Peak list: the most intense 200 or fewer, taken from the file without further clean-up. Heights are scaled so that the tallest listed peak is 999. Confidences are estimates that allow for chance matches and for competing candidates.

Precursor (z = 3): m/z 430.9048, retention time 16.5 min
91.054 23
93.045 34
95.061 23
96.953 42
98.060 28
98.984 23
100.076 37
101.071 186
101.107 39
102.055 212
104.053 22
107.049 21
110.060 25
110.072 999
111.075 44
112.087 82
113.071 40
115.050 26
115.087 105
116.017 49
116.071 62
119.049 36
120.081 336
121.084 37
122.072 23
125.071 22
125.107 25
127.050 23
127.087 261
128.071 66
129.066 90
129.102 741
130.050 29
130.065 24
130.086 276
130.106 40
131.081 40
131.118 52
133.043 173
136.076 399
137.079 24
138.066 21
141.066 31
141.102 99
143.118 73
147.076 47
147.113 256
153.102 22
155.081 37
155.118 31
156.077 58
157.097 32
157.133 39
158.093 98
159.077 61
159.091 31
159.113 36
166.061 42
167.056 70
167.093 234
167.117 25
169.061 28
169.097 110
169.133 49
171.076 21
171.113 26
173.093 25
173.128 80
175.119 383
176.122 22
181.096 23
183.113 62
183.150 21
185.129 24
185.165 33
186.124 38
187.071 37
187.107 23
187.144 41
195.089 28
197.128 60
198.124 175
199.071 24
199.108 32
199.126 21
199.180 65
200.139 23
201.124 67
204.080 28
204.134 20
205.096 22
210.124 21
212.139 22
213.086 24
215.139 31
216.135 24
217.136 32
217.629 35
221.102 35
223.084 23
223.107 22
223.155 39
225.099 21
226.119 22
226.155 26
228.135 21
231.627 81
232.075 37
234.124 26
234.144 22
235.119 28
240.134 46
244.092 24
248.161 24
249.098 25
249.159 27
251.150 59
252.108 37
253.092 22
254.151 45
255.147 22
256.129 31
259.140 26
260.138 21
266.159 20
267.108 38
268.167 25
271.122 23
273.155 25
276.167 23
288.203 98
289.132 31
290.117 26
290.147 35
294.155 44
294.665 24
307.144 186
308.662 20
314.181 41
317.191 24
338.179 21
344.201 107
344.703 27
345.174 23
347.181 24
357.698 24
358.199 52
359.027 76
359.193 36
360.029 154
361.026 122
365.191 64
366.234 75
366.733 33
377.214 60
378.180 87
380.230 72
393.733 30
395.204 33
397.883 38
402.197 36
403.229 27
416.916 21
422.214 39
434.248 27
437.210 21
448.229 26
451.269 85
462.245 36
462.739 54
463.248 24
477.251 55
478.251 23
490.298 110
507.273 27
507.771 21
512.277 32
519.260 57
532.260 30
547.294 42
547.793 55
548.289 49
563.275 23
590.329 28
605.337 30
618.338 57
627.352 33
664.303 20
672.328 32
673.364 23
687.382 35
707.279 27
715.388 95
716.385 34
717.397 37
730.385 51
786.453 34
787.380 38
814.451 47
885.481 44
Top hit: VPAVH(+57.02)GPVVAC(+57.02)K
Estimated probability: 0.90
Modified residues: carbamidomethylation on H5 and carbamidomethylation on C11 | Formula: C57H95N17O15S | Mass error: +0.9 ppm | Explained intensity: 31% | Residues whose order the peaks leave open: none
Assignments: 110.072: Imm-H | 129.102: y1-18 | 130.086: y1-17 | 147.113: y1 | 307.144: y2 | 133.043: Imm-C(cam) | 715.388: b7 | 378.180: y3 | 365.191: internal-AVH(+57.02) | 197.128: b2 | 618.338: b6 | 477.251: y4 | 547.793: y10^2 | 462.739: y8^2 | 358.199: b7^2 | 730.385: y7 | 169.133: a2 | 814.451: b8 | 254.151: internal-GPV | 111.075: Imm-H M+1 | 101.107: Imm-K | 422.214: internal-AVH(+57.02)G | 397.883: y11^3 | 462.245: internal-PAVH(+57.02) | 716.385: b7 M+1 | 512.277: y9^2 | 289.132: y2-18 | 290.117: y2-17 | 448.229: internal-VH(+57.02)GP | 268.167: b3 | 463.248: internal-PAVH(+57.02) M+1 | 478.251: y4 M+1 | 673.364: y6

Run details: The proteins underwent trypsin digestion. Fragmentation = HCD.